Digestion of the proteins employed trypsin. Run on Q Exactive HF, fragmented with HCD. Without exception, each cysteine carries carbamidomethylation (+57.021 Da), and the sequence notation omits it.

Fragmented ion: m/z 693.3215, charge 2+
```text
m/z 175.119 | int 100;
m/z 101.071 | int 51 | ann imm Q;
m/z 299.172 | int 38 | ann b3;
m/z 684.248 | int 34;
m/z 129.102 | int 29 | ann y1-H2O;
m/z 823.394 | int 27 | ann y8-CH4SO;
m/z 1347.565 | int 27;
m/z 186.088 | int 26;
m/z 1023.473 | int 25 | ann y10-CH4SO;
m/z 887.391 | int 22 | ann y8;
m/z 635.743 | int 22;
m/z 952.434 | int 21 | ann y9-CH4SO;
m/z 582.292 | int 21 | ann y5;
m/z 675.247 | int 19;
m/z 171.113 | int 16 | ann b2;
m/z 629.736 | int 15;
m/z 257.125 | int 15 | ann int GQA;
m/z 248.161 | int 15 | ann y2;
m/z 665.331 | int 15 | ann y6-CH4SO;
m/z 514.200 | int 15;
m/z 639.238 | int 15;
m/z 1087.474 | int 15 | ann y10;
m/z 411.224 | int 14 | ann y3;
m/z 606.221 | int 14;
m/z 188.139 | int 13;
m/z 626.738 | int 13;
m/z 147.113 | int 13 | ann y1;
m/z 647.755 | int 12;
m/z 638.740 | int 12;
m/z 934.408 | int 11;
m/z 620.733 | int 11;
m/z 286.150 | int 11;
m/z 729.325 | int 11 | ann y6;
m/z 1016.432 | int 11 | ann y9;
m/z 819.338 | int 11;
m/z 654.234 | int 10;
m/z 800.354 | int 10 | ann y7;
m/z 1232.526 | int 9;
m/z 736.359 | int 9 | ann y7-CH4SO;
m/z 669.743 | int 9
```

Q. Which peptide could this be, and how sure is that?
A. LGQAESAM(ox)GNYTK
Estimated probability: 99%

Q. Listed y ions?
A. y1, y2, y3, y5, y6, y7, y8, y9 and y10.

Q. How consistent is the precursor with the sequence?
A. We calculate m/z 693.3219, so the error is -0.6 ppm.

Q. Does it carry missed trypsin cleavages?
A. The peptide contains none.

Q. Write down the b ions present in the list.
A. b2 and b3.